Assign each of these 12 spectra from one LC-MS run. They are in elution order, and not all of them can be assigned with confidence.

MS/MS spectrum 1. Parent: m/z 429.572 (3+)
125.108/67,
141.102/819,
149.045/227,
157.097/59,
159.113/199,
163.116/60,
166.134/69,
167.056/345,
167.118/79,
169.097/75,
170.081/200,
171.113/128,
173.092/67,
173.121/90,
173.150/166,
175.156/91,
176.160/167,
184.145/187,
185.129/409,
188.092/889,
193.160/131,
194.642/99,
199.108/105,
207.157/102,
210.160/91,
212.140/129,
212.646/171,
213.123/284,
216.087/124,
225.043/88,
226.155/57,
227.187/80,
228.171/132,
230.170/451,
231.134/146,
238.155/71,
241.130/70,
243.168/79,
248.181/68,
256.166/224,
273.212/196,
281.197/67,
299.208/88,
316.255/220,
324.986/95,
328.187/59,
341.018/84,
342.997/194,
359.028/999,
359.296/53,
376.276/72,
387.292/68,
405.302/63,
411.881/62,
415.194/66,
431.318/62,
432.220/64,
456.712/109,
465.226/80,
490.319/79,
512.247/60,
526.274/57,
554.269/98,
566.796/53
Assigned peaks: 376.276: y1, 490.319: y2, 415.194: b3, 554.269: b4-NH3, 230.170: tag ion
Interpretation: REERPENK[TMT6plex]
P(correct): 0.40

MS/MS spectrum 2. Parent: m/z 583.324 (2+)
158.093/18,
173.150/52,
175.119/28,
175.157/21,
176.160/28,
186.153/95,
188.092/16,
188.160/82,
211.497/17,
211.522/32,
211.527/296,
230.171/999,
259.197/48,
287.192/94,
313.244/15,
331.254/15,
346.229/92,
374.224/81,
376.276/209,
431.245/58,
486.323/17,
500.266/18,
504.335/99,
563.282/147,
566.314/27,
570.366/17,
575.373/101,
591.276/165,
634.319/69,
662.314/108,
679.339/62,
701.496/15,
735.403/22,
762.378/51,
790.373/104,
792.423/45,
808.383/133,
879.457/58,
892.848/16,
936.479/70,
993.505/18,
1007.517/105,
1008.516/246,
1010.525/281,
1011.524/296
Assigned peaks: 376.276: y1, 504.335: y2, 575.373: y3, 735.403: y4, 792.423: y5, 879.457: y6, 287.192: b1, 374.224: b2, 431.245: b3, 591.276: b4, 662.314: b5, 790.373: b6, 486.323: y2-H2O, 259.197: a1, 346.229: a2, 563.282: a4, 634.319: a5, 762.378: a6, 230.171: tag ion
Interpretation: [TMT6plex]-GSGC[Carbamidomethyl]AQK[TMT6plex]
P(correct): 0.99
Modified residues: a TMT 6/10/11-plex tag on the N-terminus, carbamidomethylation on C4 and a TMT 6/10/11-plex tag on K7
Theoretical neutral mass: 1164.6327 Da
Share of listed intensity explained: 56%
Termini: one end was not made by the enzyme

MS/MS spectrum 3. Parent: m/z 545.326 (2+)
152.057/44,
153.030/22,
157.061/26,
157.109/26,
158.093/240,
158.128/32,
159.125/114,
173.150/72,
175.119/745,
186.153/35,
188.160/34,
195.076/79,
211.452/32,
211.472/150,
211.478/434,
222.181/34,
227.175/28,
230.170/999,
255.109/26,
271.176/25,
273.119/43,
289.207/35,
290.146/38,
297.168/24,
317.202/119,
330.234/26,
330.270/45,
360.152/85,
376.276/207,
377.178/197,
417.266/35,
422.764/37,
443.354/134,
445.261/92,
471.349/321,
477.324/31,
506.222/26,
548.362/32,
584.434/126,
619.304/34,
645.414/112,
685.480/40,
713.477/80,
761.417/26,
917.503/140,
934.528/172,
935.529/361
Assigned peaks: 175.119: y1, 290.146: y2, 377.178: y3, 506.222: y4, 619.304: y5, 471.349: b2, 584.434: b3, 713.477: b4, 157.109: y1-H2O, 158.093: y1-NH3, 273.119: y2-NH3, 360.152: y3-NH3, 330.270: a1, 443.354: a2, 685.480: a4, 230.170: tag ion
Interpretation: K[TMT6plex]ILESDR
P(correct): 0.60
Could also be: [TMT6plex]-KILESDR - 0.20
Positional isomers that this scan does not fully resolve.

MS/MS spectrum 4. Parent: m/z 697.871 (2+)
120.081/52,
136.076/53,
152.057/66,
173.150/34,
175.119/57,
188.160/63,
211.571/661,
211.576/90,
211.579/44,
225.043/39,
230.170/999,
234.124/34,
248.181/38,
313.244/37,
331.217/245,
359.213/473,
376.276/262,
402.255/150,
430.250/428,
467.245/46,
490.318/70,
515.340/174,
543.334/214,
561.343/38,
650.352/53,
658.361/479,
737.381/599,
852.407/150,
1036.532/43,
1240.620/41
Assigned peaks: 376.276: y1, 490.318: y2, 650.352: y3, 737.381: y4, 852.407: y5, 1036.532: y7, 359.213: b1, 430.250: b2, 543.334: b3, 658.361: b4, 331.217: a1, 402.255: a2, 515.340: a3, 230.170: tag ion
Interpretation: [TMT6plex]-EALN[Deamidated]SC[Carbamidomethyl]NK[TMT6plex]
P(correct): 0.99
Modified residues: a TMT 6/10/11-plex tag on the N-terminus, deamidation on N4, carbamidomethylation on C6 and a TMT 6/10/11-plex tag on K8
Theoretical neutral mass: 1393.7277 Da
Share of listed intensity explained: 76%

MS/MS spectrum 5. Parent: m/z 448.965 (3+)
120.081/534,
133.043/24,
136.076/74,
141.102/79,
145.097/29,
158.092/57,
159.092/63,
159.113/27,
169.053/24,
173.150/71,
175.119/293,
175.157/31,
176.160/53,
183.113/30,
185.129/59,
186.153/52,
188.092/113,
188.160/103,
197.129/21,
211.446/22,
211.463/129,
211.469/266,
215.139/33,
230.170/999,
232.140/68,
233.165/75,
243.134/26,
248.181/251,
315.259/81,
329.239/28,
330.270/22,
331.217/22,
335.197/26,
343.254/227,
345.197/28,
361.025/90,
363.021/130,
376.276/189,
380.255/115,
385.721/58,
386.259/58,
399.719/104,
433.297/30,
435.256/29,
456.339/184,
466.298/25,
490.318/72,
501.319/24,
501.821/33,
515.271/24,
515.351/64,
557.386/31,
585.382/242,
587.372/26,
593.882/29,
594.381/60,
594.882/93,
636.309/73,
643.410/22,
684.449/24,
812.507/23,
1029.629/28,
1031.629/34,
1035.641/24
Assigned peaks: 175.119: y1, 380.255: y4++, 501.319: y6++, 343.254: b1, 456.339: b2, 585.382: b3, 684.449: b4, 812.507: b5, 158.092: y1-NH3, 515.351: y2-NH3, 643.410: y3-NH3, 315.259: a1, 557.386: a3, 230.170: tag ion, 501.821: y6++ M+1
Interpretation: [TMT6plex]-LLEVQK[TMT6plex]R isolated at M+1
P(correct): 0.98
Modified residues: a TMT 6/10/11-plex tag on the N-terminus and a TMT 6/10/11-plex tag on K6
Theoretical neutral mass: 1342.8702 Da
Share of listed intensity explained: 40%

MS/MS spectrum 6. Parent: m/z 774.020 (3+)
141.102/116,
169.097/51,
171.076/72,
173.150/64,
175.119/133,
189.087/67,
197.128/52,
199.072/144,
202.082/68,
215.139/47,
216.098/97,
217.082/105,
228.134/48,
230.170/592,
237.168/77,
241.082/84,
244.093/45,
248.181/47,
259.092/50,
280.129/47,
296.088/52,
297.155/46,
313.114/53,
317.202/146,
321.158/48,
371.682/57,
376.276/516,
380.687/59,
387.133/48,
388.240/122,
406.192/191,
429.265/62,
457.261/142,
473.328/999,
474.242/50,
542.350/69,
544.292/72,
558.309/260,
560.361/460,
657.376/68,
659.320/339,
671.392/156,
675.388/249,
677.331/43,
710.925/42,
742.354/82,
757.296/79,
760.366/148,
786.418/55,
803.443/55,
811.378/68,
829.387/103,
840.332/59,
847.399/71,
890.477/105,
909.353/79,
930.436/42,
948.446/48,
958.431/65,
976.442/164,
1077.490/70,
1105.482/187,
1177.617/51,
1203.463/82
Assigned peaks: 376.276: y1, 473.328: y2, 237.168: y2++, 560.361: y3, 675.388: y4, 803.443: y5, 890.477: y6, 317.202: b1, 388.240: b2, 757.296: b5, 1203.463: b9, 542.350: y3-H2O, 657.376: y4-H2O, 786.418: y5-NH3, 457.261: b3-H3PO4, 544.292: b4-H3PO4, 659.320: b5-H3PO4, 760.366: b6-H3PO4, 840.332: b6-H2O, 847.399: b7-H3PO4, 976.442: b8-H3PO4, 1105.482: b9-H3PO4, 171.076: int TS-H2O, 189.087: int TS, 199.072: int DT-H2O, 202.082: int NS, 216.098: int SQ, 217.082: int DT, 228.134: int LN, 241.082: int EE-H2O, 244.093: int QD, 259.092: int EE, 230.170: tag ion
Interpretation: [TMT6plex]-SAS[Phospho]SDTSEELNSQDSPK[TMT6plex]
P(correct): 0.70
Could also be: [TMT6plex]-SASS[Phospho]DTSEELNSQDSPK[TMT6plex] - 0.15
Positional isomers that this scan does not fully resolve.

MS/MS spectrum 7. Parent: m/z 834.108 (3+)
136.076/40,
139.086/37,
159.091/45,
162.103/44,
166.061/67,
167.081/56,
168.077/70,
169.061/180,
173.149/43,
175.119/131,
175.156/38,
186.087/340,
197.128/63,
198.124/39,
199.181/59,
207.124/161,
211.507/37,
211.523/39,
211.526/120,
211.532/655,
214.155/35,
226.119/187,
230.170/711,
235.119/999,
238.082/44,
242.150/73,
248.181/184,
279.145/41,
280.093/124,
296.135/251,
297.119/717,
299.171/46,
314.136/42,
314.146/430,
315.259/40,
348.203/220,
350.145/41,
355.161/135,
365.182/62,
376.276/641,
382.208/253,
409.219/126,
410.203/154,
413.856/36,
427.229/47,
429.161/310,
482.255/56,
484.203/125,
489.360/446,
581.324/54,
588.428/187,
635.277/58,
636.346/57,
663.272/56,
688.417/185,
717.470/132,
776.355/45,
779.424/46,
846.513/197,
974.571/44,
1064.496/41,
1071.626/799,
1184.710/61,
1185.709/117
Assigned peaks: 376.276: y1, 489.360: y2, 588.428: y3, 717.470: y4, 846.513: y5, 974.571: y6, 1071.626: y7, 1184.710: y8, 186.087: b2, 314.146: b3, 427.229: b4, 168.077: b2-H2O, 169.061: b2-NH3, 296.135: b3-H2O, 297.119: b3-NH3, 409.219: b4-H2O, 410.203: b4-NH3, 636.346: b6-H2O, 1064.496: b10-H2O, 198.124: int PQ-CO, 207.124: int PH-CO, 214.155: int QI-CO, 226.119: int PQ, 235.119: int PH, 242.150: int QI, 299.171: int GQI, 314.136: int PSE, 348.203: int PHL, 350.145: int DPH, 355.161: int PQE, 429.161: int PSED, 484.203: int PQEE, 663.272: int PSEDPH, 230.170: tag ion
Interpretation: QGQIINPSEDPHLPQEEVLK[TMT6plex]
P(correct): 0.90
Modified residues: a TMT 6/10/11-plex tag on K20
Theoretical neutral mass: 2499.3172 Da
Share of listed intensity explained: 74%

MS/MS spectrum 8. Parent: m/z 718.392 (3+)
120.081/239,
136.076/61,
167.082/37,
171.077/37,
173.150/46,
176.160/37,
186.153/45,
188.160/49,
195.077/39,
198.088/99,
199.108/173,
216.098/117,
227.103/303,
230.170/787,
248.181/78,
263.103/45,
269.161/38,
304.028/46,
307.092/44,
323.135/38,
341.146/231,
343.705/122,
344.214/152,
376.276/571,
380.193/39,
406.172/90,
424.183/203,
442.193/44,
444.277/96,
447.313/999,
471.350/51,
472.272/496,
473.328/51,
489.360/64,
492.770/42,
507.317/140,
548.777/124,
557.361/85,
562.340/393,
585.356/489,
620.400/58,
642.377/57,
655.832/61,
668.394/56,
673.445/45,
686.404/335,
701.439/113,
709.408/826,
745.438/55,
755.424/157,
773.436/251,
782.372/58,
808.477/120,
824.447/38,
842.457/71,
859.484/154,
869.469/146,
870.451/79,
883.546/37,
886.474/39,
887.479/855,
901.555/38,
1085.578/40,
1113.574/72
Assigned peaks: 376.276: y1, 507.317: y2, 620.400: y3, 471.350: b2, 701.439: b4, 901.555: b6, 883.546: b6-H2O, 673.445: a4, 230.170: tag ion
Interpretation: K[TMT6plex]LTELSMQDEELMK[TMT6plex]
P(correct): 0.70
Could also be: [TMT6plex]-KLTELSMQDEELMK[TMT6plex] - 0.05
Positional isomers that this scan does not fully resolve.

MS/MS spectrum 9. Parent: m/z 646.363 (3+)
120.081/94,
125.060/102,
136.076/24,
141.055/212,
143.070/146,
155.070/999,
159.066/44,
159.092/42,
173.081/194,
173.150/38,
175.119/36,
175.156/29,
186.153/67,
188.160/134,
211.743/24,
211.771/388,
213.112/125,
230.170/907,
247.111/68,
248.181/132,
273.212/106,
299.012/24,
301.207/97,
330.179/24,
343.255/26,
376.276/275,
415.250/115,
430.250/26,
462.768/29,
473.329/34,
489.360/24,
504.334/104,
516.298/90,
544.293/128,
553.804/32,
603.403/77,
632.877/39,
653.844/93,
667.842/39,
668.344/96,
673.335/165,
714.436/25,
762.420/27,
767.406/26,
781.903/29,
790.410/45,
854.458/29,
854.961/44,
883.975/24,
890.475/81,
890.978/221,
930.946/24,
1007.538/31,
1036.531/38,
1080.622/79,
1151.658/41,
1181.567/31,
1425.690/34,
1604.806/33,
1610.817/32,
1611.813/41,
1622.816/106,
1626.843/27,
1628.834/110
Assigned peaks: 376.276: y1, 504.334: y2, 603.403: y3, 462.768: y6++, 1080.622: y8, 1151.658: y9, 632.877: y10++, 301.207: b1, 415.250: b2, 544.293: b3, 673.335: b4, 273.212: a1, 516.298: a3, 230.170: tag ion
Interpretation: [TMT6plex]-ANEELAGVVAEVQK[TMT6plex] and a sodium ion in place of a proton (+21.982 Da), position not fixed by the fragments
P(correct): 0.90

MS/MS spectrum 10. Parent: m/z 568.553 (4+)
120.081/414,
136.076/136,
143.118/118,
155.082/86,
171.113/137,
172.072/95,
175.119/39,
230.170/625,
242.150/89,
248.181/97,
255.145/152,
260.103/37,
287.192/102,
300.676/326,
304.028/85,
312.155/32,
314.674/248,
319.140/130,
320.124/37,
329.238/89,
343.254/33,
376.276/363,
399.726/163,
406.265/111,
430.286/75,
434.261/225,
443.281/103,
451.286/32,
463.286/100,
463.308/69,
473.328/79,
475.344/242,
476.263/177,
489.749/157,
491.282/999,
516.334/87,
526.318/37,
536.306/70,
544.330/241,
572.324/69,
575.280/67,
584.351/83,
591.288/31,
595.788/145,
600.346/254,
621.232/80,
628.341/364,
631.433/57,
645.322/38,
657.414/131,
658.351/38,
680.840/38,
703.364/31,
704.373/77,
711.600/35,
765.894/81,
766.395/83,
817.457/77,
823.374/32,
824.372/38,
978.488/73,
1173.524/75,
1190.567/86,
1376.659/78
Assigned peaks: 376.276: y1, 536.306: y2, 1190.567: y8, 595.788: y8++, 645.322: y9++, 680.840: y10++, 765.894: y12++, 287.192: b1, 434.261: b2, 491.282: b3, 628.341: b4, 314.674: b4++, 399.726: b6++, 658.351: b11++, 406.265: a2, 463.286: a3, 600.346: a4, 143.118: int IG-CO, 171.113: int IG, 242.150: int GIA, 120.081: Imm-F, 136.076: Imm-Y, 230.170: tag ion, 766.395: y12++ M+1
Interpretation: [TMT6plex]-GFGHIGIAVPDVYSAC[Carbamidomethyl]K[TMT6plex], carrying a sodium ion in place of a proton (+21.982 Da) at an undetermined site
P(correct): 0.90

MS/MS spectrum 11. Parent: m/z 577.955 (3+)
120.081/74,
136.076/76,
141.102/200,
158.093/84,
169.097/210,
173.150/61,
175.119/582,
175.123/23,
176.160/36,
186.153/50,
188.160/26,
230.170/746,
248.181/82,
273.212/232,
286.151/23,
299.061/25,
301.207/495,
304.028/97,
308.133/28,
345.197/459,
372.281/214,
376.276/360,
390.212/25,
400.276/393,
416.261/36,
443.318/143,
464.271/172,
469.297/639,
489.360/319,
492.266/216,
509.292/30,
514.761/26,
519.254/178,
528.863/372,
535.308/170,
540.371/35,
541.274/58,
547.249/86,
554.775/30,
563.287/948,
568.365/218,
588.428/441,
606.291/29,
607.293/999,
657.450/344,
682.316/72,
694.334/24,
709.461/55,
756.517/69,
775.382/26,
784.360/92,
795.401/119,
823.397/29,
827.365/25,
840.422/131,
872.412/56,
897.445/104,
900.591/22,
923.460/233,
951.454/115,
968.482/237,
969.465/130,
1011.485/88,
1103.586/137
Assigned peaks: 175.119: y1, 416.261: y3, 514.761: y8++, 563.287: y9++, 694.334: y11++, 345.197: b1, 492.266: b2, 607.293: b3, 775.382: b5, 158.093: y1-NH3, 286.151: y2-NH3, 827.365: y6-NH3, 1011.485: y8-NH3, 554.775: y9-NH3++, 464.271: a2, 547.249: int PAINE[Cation:Na], 120.081: Imm-F, 136.076: Imm-Y, 230.170: tag ion
Interpretation: [TMT6plex]-DFDPAINEYLQR with a sodium ion in place of a proton (+21.982 Da) (unlocalised)
P(correct): 0.90

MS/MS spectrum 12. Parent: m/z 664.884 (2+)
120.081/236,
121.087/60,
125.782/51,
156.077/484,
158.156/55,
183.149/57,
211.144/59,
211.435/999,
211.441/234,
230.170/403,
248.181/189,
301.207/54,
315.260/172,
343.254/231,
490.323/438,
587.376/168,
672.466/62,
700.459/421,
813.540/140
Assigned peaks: 156.077: y1, 343.254: b1, 490.323: b2, 587.376: b3, 700.459: b4, 813.540: b5, 315.260: a1, 672.466: a4, 183.149: int PL-CO, 211.144: int PL, 120.081: Imm-F, 230.170: tag ion
Interpretation: [TMT6plex]-LFPLIQTMH
P(correct): 0.99
Modified residues: a TMT 6/10/11-plex tag on the N-terminus
Theoretical neutral mass: 1327.7525 Da
Share of listed intensity explained: 64%
Termini: one end was not made by the enzyme

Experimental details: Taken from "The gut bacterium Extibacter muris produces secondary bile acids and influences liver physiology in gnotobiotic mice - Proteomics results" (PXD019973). Sample organism: Mus musculus. The digestion used trypsin. The data come from Q Exactive HF.